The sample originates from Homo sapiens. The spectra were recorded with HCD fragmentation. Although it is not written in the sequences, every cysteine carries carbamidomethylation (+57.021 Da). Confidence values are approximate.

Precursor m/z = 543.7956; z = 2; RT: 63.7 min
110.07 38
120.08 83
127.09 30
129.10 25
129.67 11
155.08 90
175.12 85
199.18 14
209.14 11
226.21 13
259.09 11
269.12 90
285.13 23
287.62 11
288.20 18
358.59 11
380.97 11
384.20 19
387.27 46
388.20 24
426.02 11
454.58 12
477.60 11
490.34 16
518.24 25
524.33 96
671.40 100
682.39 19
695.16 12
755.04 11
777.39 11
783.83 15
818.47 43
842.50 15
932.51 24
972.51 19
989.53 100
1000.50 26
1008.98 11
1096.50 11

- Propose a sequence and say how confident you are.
  PGNFFHVLR
Conf.: 99%

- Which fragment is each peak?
  110.07: Imm-H | 120.08: Imm-F | 127.09: a2 | 155.08: b2 | 175.12: y1 | 269.12: b3 | 285.13: internal-FH | 288.20: y2 | 384.20: internal-FHV | 387.27: y3 | 524.33: y4 | 671.40: y5 | 818.47: y6 | 932.51: y7 | 972.51: y8-NH3 | 989.53: y8

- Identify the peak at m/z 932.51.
  The peak at m/z 932.51 is assigned to y7, which represents the last 7 residues (NFFHVLR), charge 1+.

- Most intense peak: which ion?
  The signal at m/z 989.53 corresponds to y8, namely the last 8 residues (GNFFHVLR), charge 1+.

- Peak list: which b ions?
  b2 and b3.